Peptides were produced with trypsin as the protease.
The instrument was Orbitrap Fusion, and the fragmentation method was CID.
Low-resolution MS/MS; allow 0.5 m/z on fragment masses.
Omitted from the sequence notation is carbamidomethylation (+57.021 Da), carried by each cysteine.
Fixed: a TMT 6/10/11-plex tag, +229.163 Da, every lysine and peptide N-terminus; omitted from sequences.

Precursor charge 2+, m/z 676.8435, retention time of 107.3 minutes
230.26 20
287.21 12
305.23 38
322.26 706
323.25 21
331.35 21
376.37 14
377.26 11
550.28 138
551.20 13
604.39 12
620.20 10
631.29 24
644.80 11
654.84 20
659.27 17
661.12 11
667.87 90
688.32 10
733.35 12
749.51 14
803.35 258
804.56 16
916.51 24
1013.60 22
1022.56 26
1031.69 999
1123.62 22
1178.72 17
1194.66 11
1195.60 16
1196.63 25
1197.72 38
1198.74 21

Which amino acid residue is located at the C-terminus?
Arginine (R).

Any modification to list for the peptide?
No, nothing to report.

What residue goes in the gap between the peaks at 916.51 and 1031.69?
It works out to 115.18, which fits aspartate (D) (residue mass 115.03).

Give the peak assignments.
322.26 → y2 +FR
550.28 → y4 +LD
1022.56 → y9
331.35 → b1 +T
631.29 → b4 +GGW
803.35 → b6 +GD
916.51 → b7 +L
1031.69 → b8 +D
305.23 → y2-NH3
1013.60 → b8-H2O
667.87 → parent-H2O 2+
551.20 → y4 isotope

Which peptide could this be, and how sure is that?
TGGWGDLDFR
Match confidence: firm

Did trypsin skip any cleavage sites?
No, none.

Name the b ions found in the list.
b1, b4, b6, b7 and b8.

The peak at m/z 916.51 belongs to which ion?
Ion b7 is the peak at m/z 916.51: the first 7 residues (TGGWGDL), charge 1+.